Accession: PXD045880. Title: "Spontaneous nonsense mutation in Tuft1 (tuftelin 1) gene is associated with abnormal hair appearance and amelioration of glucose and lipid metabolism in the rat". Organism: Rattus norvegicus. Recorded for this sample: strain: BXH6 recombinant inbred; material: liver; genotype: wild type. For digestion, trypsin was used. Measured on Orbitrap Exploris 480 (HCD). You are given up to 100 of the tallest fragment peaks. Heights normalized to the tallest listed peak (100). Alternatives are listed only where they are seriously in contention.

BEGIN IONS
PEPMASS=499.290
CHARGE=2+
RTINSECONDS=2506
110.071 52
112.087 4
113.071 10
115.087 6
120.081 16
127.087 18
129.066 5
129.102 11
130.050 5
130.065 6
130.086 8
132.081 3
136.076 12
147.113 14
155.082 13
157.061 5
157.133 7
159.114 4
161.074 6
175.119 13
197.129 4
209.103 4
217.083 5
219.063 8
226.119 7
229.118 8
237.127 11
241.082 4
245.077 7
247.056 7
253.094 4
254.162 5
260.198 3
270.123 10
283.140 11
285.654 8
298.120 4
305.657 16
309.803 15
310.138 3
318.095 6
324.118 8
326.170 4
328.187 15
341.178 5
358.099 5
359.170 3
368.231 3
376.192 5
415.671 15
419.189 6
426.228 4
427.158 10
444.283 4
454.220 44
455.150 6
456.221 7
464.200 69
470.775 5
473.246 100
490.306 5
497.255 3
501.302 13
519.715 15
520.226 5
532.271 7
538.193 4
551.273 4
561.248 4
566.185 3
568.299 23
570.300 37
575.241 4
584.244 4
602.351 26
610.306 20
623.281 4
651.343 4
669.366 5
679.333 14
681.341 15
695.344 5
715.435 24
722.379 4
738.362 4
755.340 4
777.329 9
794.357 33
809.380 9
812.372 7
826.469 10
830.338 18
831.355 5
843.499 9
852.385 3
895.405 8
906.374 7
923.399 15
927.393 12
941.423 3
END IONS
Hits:
1. GPQITGPSLK - probable
Formula: C44H76N12O14 | Matched intensity: 16% | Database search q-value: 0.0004 | Precursor neutral mass: 996.565 Da | Residues the ladder does not order: none
Fragment assignments: 147.11 = y1, 260.20 = y2, 444.28 = y4, 501.30 = y5, 602.35 = y6, 715.44 = y7, 843.50 = y8, 470.78 = y9++, 155.08 = b2, 283.14 = b3, 651.34 = b7, 129.10 = y1-H2O, 130.09 = y1-NH3, 826.47 = y8-NH3, 127.09 = a2